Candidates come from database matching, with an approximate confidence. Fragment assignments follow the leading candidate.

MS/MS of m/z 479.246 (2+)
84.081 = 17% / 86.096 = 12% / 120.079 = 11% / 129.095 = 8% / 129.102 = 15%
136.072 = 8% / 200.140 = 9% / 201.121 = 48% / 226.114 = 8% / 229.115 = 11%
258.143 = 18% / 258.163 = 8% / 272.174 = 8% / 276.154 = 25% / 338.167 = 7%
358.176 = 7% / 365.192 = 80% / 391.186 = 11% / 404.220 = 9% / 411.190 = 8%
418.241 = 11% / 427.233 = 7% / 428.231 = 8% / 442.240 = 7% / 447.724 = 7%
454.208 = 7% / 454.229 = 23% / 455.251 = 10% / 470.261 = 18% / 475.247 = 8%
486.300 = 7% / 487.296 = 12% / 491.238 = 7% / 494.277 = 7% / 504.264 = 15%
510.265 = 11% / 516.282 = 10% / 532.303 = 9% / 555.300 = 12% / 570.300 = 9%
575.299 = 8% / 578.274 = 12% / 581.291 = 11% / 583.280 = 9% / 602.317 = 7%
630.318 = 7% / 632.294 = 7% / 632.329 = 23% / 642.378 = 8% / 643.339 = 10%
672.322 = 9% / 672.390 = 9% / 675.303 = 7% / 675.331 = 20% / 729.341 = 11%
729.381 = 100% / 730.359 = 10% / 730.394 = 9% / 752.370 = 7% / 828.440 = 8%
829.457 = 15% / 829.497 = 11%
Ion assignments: y2+ +EK 276.15 | y3+ +D 391.19 | y4+ +L 504.26 | y5+ +A 575.30 | y6+ +G 632.33 | y7+ +P 729.38 | y7++ 365.19 | b2+ +DL 229.12 | b5+ +PGA 454.23 | y1-H2O+ 129.10 | y2-H2O+ 258.14 | a2+ 201.12 | imm(K-NH3) 84.08 | imm(L/I) 86.10
Candidate peptides:
  DLPGALDEK [near certain, 99%]
Explained intensity: 48%
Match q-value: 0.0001
Source protein: ADP-ribosylation factor-like protein 8A (ARL8A, Q96BM9)
Protein positions: 133-141
Species: Homo sapiens

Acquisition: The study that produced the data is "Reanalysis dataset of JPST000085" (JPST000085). Sampled organism(s): Homo sapiens. iPSC (585A1) protein digest analysed without prefractionation on a 2-m monolithic silica C18 capillary column, TripleTOF 5600; searched with ProteinPilot, X!Tandem and Comet against UniProt/Swiss-Prot human, 1% FDR. Experimental condition: strain: 585A1 induced pluripotent stem cell line; material: cells. Proteins were digested with trypsin. Acquisition instrument: TripleTOF 5600.